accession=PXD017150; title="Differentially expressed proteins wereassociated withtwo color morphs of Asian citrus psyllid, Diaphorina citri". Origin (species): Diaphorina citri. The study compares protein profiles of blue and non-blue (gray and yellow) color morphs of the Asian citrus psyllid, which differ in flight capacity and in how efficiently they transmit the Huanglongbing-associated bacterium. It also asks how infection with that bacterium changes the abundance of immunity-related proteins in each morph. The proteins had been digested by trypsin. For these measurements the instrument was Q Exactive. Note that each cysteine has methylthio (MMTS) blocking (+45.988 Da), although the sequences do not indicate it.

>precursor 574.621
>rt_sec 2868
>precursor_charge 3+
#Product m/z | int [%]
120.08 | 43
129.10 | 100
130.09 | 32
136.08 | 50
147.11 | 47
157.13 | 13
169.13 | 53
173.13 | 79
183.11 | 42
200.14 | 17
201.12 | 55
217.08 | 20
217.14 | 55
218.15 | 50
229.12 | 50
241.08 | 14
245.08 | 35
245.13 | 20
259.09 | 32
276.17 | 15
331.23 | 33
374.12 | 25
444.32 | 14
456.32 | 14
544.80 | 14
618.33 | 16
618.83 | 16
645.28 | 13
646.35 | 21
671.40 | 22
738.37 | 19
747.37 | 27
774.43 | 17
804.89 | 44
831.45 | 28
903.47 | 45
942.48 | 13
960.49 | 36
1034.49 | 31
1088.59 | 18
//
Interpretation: LDEEFKEEEELLAK
Confidence: 99%
Theoretical neutral mass: 1720.8407 Da
Cleavages seen: 10 of 13
Observed mass: 1720.841 Da
What each peak is:
y1-H2O	129.10
a2	201.12
b2	229.12
y2	218.15
y1	147.11
y13^2	804.89
immonium F	120.08
y8	960.49
internal-DE	245.08
y3	331.23
y1-NH3	130.09
internal-EE	259.09
y7	831.45
y12^2	747.37
internal-DEE	374.12
internal-DE-CO	217.08
y12-H2O^2	738.37
y9	1088.59
y2-H2O	200.14
y10^2 M+1	618.83
y10^2	618.33
internal-FK	276.17
y4	444.32
y9^2	544.80
internal-EE-H2O	241.08
y8-H2O	942.48